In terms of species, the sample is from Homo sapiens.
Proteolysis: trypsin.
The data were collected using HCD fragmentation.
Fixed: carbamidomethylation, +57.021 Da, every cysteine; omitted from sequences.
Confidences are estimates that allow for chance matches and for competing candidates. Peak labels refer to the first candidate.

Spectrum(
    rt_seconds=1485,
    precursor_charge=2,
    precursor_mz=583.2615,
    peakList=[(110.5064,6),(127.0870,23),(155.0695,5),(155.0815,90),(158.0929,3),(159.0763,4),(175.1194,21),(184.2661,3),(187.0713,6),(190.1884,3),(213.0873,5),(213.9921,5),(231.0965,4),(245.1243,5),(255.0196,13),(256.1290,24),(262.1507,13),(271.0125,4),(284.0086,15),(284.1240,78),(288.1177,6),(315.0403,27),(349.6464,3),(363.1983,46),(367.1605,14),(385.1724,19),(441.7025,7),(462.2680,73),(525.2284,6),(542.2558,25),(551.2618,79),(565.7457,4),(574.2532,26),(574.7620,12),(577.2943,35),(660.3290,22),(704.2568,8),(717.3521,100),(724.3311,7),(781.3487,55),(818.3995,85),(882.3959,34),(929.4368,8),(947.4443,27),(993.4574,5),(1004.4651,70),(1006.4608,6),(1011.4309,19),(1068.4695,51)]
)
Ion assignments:
127.0870	a2
155.0815	b2
158.0929	y1-NH3
159.0763	int TG
175.1194	y1
187.0713	int GE
213.0873	int ET-H2O
231.0965	int ET
245.1243	y2-NH3
256.1290	a3
262.1507	y2
284.1240	b3
288.1177	int GET
363.1983	y3
367.1605	b4-H2O
385.1724	b4
441.7025	y8++
462.2680	y4
525.2284	b6-CH4SO
551.2618	parent-CH4SO++
574.2532	parent-H2O++
577.2943	y5
660.3290	y6-CH4SO
704.2568	b7
717.3521	y7-CH4SO
724.3311	y6
781.3487	y7
818.3995	y8-CH4SO
882.3959	y8
947.4443	y9-CH4SO
1004.4651	y10-CH4SO
1011.4309	y9
1068.4695	y10
Likeliest peptide: PGETGM[Oxidation]DVTSR
Assignment confidence: 99%
Close rivals: none
Theoretical neutral mass: 1164.5081 Da; Precursor error: +0.3 ppm; Matched intensity: 88%; Bond coverage: 10 of 10; Protein: Kelch-like protein 20 (KLHL20, Q9Y2M5); Residues the ladder does not order: none